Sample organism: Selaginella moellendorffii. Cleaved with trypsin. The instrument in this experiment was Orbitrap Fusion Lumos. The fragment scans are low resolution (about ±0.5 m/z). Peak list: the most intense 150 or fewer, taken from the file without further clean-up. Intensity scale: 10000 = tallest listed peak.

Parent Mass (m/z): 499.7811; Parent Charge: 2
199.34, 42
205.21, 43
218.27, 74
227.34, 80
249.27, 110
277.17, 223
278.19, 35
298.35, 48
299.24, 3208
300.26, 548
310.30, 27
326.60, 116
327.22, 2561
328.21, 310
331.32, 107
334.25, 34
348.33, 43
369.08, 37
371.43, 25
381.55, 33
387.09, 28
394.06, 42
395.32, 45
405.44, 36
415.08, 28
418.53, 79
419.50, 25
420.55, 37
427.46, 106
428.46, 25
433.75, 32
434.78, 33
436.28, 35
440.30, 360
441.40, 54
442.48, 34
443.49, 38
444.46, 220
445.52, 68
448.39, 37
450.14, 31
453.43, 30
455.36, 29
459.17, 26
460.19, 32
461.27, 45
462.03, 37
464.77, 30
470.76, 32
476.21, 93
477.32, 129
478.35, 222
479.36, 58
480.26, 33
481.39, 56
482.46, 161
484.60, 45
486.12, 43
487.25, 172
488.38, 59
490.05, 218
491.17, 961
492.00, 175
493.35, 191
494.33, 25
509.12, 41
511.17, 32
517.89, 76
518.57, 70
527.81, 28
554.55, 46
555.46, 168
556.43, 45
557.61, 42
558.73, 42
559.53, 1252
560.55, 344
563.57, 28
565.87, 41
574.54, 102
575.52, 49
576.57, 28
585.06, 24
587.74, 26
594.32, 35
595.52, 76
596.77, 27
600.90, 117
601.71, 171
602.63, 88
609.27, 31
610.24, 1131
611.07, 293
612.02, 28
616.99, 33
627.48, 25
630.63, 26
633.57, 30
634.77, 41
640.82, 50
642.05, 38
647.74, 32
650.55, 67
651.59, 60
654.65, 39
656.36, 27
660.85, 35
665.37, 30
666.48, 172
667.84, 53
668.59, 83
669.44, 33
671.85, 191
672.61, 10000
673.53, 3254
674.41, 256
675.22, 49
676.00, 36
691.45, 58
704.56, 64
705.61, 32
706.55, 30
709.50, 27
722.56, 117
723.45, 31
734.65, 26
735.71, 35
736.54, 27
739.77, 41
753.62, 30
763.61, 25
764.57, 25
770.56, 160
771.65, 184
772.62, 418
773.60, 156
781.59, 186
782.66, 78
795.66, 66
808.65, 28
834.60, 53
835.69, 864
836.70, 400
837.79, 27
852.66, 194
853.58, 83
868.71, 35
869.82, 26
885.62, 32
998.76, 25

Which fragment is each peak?
y4 444.46, y5 559.53, y6 672.61, y7 835.69, b2 327.22, b3 440.30, a2 299.24, precursor-H2O++ 491.17, b3 isotope 441.40, y4 isotope 445.52, y5 isotope 560.55, y6 isotope 673.53, y7 isotope 836.70

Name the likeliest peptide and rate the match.
YYIDLLAK, 99%

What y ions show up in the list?
y4, y5, y6 and y7.